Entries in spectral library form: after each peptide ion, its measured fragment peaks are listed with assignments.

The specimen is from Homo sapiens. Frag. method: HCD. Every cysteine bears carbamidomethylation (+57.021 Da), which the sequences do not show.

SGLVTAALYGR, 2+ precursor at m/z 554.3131
110.0712 94
120.0807 398
129.1023 146
130.0861 64
133.0425 52
136.0753 132 immonium Y
145.0605 42 b2
147.1125 117
157.0968 50
158.0920 19 y1-NH3
173.0912 19 int. TA
173.1280 53 int. VT-CO
175.1186 84 y1
177.1015 70
183.1125 35 int. VT-H2O
185.1640 78
201.1230 90 int. VT
205.0963 31
213.1227 84
214.0868 57
215.1386 55
226.1185 28 int. TAA-H2O
230.1495 52 a3
232.1404 59 y2
233.1277 101
235.1183 36
239.1016 31
244.1293 50 int. TAA
258.1443 709 b3
261.1230 90
275.0794 27
304.1647 38
321.1752 40
322.1858 93
329.2172 70 a4
336.1539 195
352.1312 37
357.2131 84 b4
378.1770 61 y3-NH3
395.2023 98 y3
412.2185 48
455.2016 39
469.2220 40
473.2151 48
508.2859 112 y4
536.2525 48
544.2531 42
549.2998 19
579.3238 300 y5
609.3159 36
640.3355 32
645.3162 19
650.3607 348 y6
657.3339 47
673.3088 60
707.3811 42
736.3104 36
751.4077 999 y7
804.3719 66
848.4057 19
849.3930 36
850.4756 311 y8
944.4526 65
1008.4610 49
P(correct): 99%

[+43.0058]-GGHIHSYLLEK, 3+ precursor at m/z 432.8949
120.0800 419
129.1015 999 y1-H2O
130.0855 861 y1-NH3
136.0749 964 immonium Y
147.1120 832 y1
165.1013 198
175.1180 261
195.0865 232 int. GH
199.1793 193 int. LL-CO
217.1356 152
223.1064 466 int. SY-CO
223.1540 190 int. HI-CO
227.1740 186 int. LL
237.6307 535
238.1165 166
240.1328 266
243.1324 143 int. LE
249.1582 150 int. YL-CO
250.6203 145
251.1012 236 int. SY
251.1484 178 int. HI
251.6282 203
252.1073 254
258.1433 657 y2-H2O
259.1340 273
262.1494 393
266.1120 270
273.1310 328 b5^2+
276.1331 152
276.1536 529 y2
277.1530 187 int. YL
278.0868 181
295.1131 598 b3
295.1439 176
307.6415 169 b6-H2O^2+
316.6466 299 b6^2+
322.1852 161
353.6725 178
362.6776 257
364.1847 256 int. SYL
375.1749 226
376.6753 204
384.1805 442
389.1728 255 b7-H2O^2+
389.2369 557 y3
398.1775 289 b7^2+
408.1965 385 b4
469.2527 293
501.2427 138 int. IHSY
502.2484 160
502.3204 484 y4
545.2542 297 b5
566.3051 926
589.3274 399
614.2761 224 b6-H2O
632.2864 283 b6
665.3832 173 y5
734.3325 131
752.3446 169
752.4152 243 y6
777.3383 212 b7-H2O
795.3487 209 b7
865.4255 167
908.4319 133 b8
P(correct): 99%

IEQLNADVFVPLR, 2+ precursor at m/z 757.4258
120.0808 359 immonium F
129.1023 110
130.0651 111
136.0758 115
144.0805 241
147.1130 96
159.0914 615
171.0915 130
175.1188 385 y1
183.1123 111
185.1651 86
197.1284 95 int. VP
201.1230 366
214.1547 152 int. QL-CO
215.1386 320 a2
228.1336 116 int. LN
229.1176 366
233.1644 274
234.1443 80
240.0981 120 int. EQ-H2O
242.1494 231 int. QL
243.1331 367 b2
258.1085 147 int. EQ
261.1589 171
299.1707 84 int. LNA
310.1764 88
328.1842 106
339.1651 115
368.2286 153 y3-NH3
371.1918 568 b3
373.2091 129
385.2552 999 y3
410.2038 84
484.3268 205 y4
578.2830 79
595.3246 185
614.3037 140
627.3539 168 y11-H2O^2+
631.3922 331 y5
632.3101 244
666.3556 246
693.3381 240
726.3556 89
730.4608 388 y6
739.3913 288
765.4244 192
845.4893 427 y7
888.4691 137
894.4672 120
916.5258 385 y8
944.4123 90
973.4771 116
981.4969 316
1013.5386 81 y9-NH3
1030.5656 786 y9
1055.4604 82
1068.5349 441
1072.4796 85
1143.6516 444 y10
1158.5530 151
1185.5706 121
1254.6135 370
1255.6428 81
1271.7094 164 y11
P(correct): 99%

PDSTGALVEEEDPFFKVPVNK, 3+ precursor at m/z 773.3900
102.0548 289 immonium E
110.0707 144
120.0806 242 immonium F
129.1021 586 y1-H2O
130.0859 145 y1-NH3
136.0756 116
147.1126 280 y1
185.0921 400 a2
201.1238 144 int. VE-CO
213.0873 678 b2
213.1610 110 int. LV
229.1198 173 int. VE
231.0973 108 int. EE-CO
245.1295 86 int. PF
259.0933 86 int. EE
261.1552 531 y2
300.1184 302 b3
317.1476 160 int. STGA
371.1957 155
383.1552 274 b4-H2O
401.1725 171 b4
430.2339 116
457.2770 999 y4
458.2878 107
501.2348 143
503.1703 163
520.2975 161
529.2282 349 b6
538.3176 746 y9^2+
539.3304 120
556.3538 184 y5
595.8427 132 y10^2+
619.3764 149
624.3106 152 b7-H2O
642.3087 390 b7
643.3253 239
684.4592 195
688.5562 108
715.3268 86
734.4003 133
741.3948 238
768.0654 124
789.4194 154
831.5344 265
839.4569 115
870.4445 179
896.0032 113
959.5281 132
978.6120 154
999.5096 136
1031.5569 167
1054.0757 184
1075.6346 519 y9
1111.0986 171
1121.5714 122
1190.7075 136
1191.7173 162
1243.5958 250
1318.7206 127
1319.7596 147
1448.8026 151
1538.5881 86
1577.8462 166
1578.8784 176
P(correct): 99%